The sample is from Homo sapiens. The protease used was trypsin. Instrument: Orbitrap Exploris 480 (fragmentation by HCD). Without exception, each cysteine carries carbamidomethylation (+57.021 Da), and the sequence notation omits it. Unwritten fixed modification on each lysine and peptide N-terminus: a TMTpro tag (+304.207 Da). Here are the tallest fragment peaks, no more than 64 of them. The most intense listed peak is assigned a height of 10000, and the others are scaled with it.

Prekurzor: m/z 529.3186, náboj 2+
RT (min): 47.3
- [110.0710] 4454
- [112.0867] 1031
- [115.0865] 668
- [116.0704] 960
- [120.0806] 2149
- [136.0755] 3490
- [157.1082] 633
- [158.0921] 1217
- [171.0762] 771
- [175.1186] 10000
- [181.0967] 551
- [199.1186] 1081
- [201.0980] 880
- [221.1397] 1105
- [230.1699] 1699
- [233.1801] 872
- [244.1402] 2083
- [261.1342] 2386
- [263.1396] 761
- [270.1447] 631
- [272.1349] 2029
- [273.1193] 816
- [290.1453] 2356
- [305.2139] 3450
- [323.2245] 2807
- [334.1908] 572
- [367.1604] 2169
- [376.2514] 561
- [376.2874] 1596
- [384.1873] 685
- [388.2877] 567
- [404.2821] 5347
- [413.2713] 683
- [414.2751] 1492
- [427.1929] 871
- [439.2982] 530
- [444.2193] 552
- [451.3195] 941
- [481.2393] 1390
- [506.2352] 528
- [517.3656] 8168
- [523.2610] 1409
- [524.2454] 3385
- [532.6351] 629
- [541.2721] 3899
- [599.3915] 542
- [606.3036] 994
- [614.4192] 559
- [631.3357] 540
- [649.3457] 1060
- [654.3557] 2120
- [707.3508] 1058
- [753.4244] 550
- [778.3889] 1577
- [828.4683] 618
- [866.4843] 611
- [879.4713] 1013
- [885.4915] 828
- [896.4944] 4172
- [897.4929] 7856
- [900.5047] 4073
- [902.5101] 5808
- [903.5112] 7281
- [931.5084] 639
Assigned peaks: 112.09: imm R-NH3, 157.11: y1-H2O, 158.09: y1-NH3, 175.12: y1, 272.13: y2-H2O, 273.12: y2-NH3, 290.15: y2, 305.21: tag ion, 367.16: int(PPGN[Deamidated]), 376.29: a1, 404.28: b1, 427.19: y4-NH3, 444.22: y4, 517.37: b2, 524.25: y5-NH3, 541.27: y5, 614.42: b3, 654.36: y6, 866.48: b6-NH3
Rank 1: VLPPGN[Deamidated]R [99%]
Modified residues: deamidation on N6 | Molecular formula: C41[13C]7H81N11[15N]2O13 | Precursor error: -2.4 ppm | Share of listed intensity explained: 40% | Bonds covered: 5 of 6 | From protein: Secreted phosphoprotein 24 (SPP2, Q13103) | Protein positions: 189-195 | Precursor neutral mass: 1056.623 Da | Residues whose order the peaks leave open: P4-G5